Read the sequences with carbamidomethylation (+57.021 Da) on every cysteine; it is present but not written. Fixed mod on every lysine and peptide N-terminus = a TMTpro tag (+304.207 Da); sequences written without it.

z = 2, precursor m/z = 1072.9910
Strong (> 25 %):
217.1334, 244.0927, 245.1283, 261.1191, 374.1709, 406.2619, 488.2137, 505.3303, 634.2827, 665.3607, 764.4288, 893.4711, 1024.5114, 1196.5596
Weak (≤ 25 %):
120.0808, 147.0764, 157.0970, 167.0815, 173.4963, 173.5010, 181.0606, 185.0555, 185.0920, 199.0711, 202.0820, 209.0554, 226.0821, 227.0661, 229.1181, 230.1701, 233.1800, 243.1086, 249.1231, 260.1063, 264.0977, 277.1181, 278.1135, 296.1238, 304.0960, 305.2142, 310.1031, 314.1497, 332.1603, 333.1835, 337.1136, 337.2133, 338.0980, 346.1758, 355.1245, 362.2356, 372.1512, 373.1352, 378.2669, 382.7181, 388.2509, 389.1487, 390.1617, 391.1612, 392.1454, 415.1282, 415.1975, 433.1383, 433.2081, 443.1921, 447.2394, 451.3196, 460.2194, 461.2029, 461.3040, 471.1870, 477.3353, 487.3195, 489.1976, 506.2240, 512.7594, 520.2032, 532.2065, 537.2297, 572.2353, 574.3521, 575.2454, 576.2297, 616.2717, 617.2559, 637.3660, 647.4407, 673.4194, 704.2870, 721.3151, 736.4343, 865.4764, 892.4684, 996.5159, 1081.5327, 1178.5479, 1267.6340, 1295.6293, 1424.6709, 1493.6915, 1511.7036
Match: TVCVEMGDVESPFENQ [confident]
Calculated monoisotopic mass: 2143.9727 Da | Precursor mass error: -2.4 ppm | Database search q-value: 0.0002 | Source protein: 4-trimethylaminobutyraldehyde dehydrogenase (Aldh9a1, A0A0G2JSI1) | Protein positions: 506-521 | Observed mass: 2143.967 Da | Order not fixed by the main ion series: none
Fragment matches:
147.0764,y1
261.1191,y2
390.1617,y3
537.2297,y4
634.2827,y5
721.3151,y6
406.2619,b1
505.3303,b2
665.3607,b3
764.4288,b4
893.4711,b5
1024.5114,b6
1081.5327,b7
1196.5596,b8
1295.6293,b9
1424.6709,b10
1511.7036,b11
243.1086,y2-18
244.0927,y2-17
372.1512,y3-18
373.1352,y3-17
520.2032,y4-17
616.2717,y5-18
617.2559,y5-17
704.2870,y6-17
487.3195,b2-18
1178.5479,b8-18
1493.6915,b11-18
378.2669,a1
477.3353,a2
637.3660,a3
736.4343,a4
865.4764,a5
996.5159,a6
1267.6340,a9
157.0970,internal SP-28
167.0815,internal SP-18
185.0920,internal SP
217.1334,internal PF-28
229.1181,internal VE
245.1283,internal PF
249.1231,internal FE-28
260.1063,internal VC
277.1181,internal FE
304.0960,internal MGD
314.1497,internal SPF-18
332.1603,internal SPF
374.1709,internal PFE
389.1487,internal CVE
391.1612,internal FEN
433.1383,internal EMGD
461.2029,internal ESPF
488.2137,internal VCVE
120.0808,Imm-F
305.2142,whole tag

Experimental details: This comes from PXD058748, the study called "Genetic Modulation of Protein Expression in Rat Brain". The sample was obtained from Rattus norvegicus. Conditions of this sample: material: whole brain. The protein sample was treated with trypsin for digestion. Mass spectrometer Orbitrap Fusion, fragmentation HCD.